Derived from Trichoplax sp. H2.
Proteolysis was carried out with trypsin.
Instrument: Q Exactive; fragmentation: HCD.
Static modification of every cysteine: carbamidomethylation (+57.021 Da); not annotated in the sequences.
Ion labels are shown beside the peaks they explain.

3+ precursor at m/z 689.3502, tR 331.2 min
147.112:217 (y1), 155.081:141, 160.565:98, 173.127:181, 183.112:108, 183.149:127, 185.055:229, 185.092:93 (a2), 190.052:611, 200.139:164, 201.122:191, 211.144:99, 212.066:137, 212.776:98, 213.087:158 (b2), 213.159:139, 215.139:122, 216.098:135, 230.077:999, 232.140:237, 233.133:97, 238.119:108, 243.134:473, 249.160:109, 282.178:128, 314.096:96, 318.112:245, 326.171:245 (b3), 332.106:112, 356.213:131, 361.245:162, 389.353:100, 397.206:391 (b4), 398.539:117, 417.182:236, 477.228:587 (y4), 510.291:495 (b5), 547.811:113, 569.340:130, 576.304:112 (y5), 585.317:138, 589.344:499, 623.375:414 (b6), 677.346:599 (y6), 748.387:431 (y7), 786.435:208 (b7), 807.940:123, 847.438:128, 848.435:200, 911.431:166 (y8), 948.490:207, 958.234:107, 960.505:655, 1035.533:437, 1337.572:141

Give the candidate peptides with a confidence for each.
DPLALLYGPTNYATVSQDK
Confidence: secure